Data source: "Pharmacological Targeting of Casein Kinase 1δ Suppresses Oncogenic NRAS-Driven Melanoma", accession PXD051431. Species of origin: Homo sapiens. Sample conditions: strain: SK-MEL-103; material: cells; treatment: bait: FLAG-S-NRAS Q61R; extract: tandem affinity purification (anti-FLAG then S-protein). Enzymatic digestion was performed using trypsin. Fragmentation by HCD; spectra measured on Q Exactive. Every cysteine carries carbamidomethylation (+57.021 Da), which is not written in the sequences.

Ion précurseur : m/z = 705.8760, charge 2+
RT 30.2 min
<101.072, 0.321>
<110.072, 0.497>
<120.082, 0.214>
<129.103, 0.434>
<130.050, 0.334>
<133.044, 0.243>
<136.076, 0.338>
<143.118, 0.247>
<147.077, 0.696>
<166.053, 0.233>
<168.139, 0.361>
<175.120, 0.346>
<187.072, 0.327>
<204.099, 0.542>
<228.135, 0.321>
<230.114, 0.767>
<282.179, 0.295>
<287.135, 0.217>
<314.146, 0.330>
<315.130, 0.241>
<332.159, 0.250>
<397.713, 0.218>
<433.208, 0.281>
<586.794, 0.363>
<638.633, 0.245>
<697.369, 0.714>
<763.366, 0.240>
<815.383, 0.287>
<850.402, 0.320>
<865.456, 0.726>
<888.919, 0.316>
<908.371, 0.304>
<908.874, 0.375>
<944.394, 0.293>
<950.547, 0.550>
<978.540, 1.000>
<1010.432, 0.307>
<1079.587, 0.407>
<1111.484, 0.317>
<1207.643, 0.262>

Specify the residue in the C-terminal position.
The residue is glutamine (Q).

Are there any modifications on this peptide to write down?
None to report.

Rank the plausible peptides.
* SPRPTSAPAITQGQ: 99%

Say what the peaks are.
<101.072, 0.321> immonium Q
<110.072, 0.497> ?
<120.082, 0.214> ?
<129.103, 0.434> ?
<130.050, 0.334> y1-17
<133.044, 0.243> ?
<136.076, 0.338> ?
<143.118, 0.247> ?
<147.077, 0.696> y1
<166.053, 0.233> ?
<168.139, 0.361> ?
<175.120, 0.346> ?
<187.072, 0.327> y2-17
<204.099, 0.542> y2
<228.135, 0.321> ?
<230.114, 0.767> ?
<282.179, 0.295> ?
<287.135, 0.217> TQG internal
<314.146, 0.330> y3-18
<315.130, 0.241> y3-17
<332.159, 0.250> y3
<397.713, 0.218> b8^2+
<433.208, 0.281> y4
<586.794, 0.363> ?
<638.633, 0.245> ?
<697.369, 0.714> b7
<763.366, 0.240> ?
<815.383, 0.287> ?
<850.402, 0.320> ?
<865.456, 0.726> b9
<888.919, 0.316> ?
<908.371, 0.304> ?
<908.874, 0.375> ?
<944.394, 0.293> ?
<950.547, 0.550> a10
<978.540, 1.000> b10
<1010.432, 0.307> ?
<1079.587, 0.407> b11
<1111.484, 0.317> ?
<1207.643, 0.262> b12

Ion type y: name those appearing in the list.
y1, y2, y3 and y4.